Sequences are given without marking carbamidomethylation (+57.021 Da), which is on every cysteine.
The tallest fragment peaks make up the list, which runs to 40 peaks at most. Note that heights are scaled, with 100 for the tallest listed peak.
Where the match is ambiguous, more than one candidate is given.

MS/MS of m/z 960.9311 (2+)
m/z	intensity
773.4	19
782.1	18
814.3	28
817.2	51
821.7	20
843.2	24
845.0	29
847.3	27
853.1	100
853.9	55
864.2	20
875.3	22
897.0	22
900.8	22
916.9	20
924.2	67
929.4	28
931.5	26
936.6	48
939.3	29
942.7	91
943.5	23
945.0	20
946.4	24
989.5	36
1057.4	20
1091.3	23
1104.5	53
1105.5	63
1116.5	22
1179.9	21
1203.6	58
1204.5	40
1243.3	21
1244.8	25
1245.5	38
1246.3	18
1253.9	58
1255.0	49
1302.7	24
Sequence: DGDEAMVVDPVSSNSSPSK
Certainty: 0.90
Modified residues: none | Error: +3.0 ppm | Explained intensity: 15% | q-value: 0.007 | Source protein: Chlororespiratory reduction31 (KP509_13G031600, A0A8T2TEH5) | Location: 90-108 | Protein's organism: Ceratopteris richardii | Precursor neutral mass: 1919.848 Da | Stretches of unproven order: D1-M6, P10-K19
Fragment matches: 989.5 = y10; 1104.5 = y11; 1203.6 = y12; 1302.7 = y13; 1204.5 = y12 isotope

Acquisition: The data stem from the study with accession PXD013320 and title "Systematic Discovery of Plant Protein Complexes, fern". In terms of species, the sample is from Ceratopteris richardii. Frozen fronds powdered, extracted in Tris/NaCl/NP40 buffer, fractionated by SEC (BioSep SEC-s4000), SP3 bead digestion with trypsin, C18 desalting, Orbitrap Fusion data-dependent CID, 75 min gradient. Recorded for this sample: run type: fraction series; material: frond extract; extract: native extract, size exclusion chromatography. Protease for the digest: trypsin. What were the spectra measured on? Orbitrap Fusion. Low-resolution MS/MS; allow 0.5 m/z on fragment masses.